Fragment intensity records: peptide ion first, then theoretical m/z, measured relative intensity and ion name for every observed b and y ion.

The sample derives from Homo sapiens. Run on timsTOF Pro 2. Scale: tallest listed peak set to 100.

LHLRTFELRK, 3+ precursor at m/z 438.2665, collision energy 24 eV
251.150(68) b_2
260.671(77) b_4²⁺
311.195(67) b_5²⁺
416.298(49) y_3
475.283(74) y_7²⁺
505.793(81) b_8²⁺
531.825(100) y_8²⁺
545.341(47) y_4
600.354(89) y_9²⁺
621.383(45) b_5
949.558(42) y_7

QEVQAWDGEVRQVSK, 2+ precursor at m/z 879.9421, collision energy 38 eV
357.177(65) b_3
556.273(59) b_5
617.373(9) y_5
742.352(40) b_6
857.379(73) b_7
902.505(43) y_8
914.400(74) b_8
1017.532(100) y_9
1142.511(81) b_10
1274.649(96) y_11

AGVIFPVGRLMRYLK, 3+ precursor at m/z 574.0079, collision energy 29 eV
228.134(13) b_3
341.218(13) b_4
490.297(11) y_7²⁺
568.342(17) y_9²⁺
579.361(1) y_4
616.868(76) y_10²⁺
690.403(73) y_11²⁺
746.945(100) y_12²⁺
796.479(5) y_13²⁺
823.486(8) y_6
824.990(13) y_14²⁺
1460.819(1) b_13

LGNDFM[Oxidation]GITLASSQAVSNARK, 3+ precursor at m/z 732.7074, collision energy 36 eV
285.156(63) b_3
373.219(54) y_7²⁺
400.183(100) b_4
480.765(83) y_9²⁺
488.294(61) y_4
524.281(97) y_10²⁺
575.326(76) y_5
616.341(22) y_12²⁺
666.865(86) y_13²⁺
674.394(72) y_6
694.286(71) b_6
745.432(89) y_7
751.308(86) b_7
751.918(96) y_15²⁺
825.436(71) y_16²⁺
873.490(43) y_8
898.970(64) y_17²⁺
956.483(45) y_18²⁺
965.440(37) b_9
1025.505(36) b_20²⁺
1042.016(70) y_20²⁺
1047.554(58) y_10
1078.524(40) b_10
1236.593(20) b_12
1332.723(33) y_13